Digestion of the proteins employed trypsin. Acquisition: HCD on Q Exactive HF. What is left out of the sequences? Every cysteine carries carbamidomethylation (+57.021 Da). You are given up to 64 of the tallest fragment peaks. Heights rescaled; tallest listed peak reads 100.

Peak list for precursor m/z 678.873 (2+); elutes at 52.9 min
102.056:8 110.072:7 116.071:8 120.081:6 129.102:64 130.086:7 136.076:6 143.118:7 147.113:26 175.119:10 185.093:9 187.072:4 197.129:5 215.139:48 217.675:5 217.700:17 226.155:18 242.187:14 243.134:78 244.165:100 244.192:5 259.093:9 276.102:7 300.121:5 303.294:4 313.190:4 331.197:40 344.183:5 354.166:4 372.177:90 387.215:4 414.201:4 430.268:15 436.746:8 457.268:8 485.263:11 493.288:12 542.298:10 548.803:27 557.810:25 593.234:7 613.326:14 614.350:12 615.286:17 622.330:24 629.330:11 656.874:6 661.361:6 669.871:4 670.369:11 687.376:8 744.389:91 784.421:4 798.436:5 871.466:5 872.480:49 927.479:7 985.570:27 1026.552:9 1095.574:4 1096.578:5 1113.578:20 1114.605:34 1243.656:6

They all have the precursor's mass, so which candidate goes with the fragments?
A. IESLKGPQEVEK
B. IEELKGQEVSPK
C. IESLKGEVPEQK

The answer is IEELKGQEVSPK, option B.

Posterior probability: 0.99
Fragment ions:
m/z 147.113: y(1)
m/z 244.165: y(2)
m/z 331.197: y(3)
m/z 430.268: y(4)
m/z 687.376: y(6)
m/z 344.183: y(6)^2
m/z 744.389: y(7)
m/z 872.480: y(8)
m/z 436.746: y(8)^2
m/z 985.570: y(9)
m/z 493.288: y(9)^2
m/z 1114.605: y(10)
m/z 557.810: y(10)^2
m/z 1243.656: y(11)
m/z 622.330: y(11)^2
m/z 243.134: b(2)
m/z 372.177: b(3)
m/z 485.263: b(4)
m/z 670.369: b(6)
m/z 798.436: b(7)
m/z 927.479: b(8)
m/z 1026.552: b(9)
m/z 1113.578: b(10)
m/z 129.102: y(1)-H2O
m/z 130.086: y(1)-NH3
m/z 226.155: y(2)-H2O
m/z 313.190: y(3)-H2O
m/z 548.803: y(10)-H2O^2
m/z 613.326: y(11)-H2O^2
m/z 354.166: b(3)-H2O
m/z 1095.574: b(10)-H2O
m/z 215.139: a(2)
m/z 457.268: a(4)
m/z 669.871: precursor-H2O^2
m/z 185.093: int SP
m/z 242.187: int LK
m/z 259.093: int EE
m/z 414.201: int GQEV
m/z 102.056: E immonium
m/z 1096.578: b(10)-H2O+i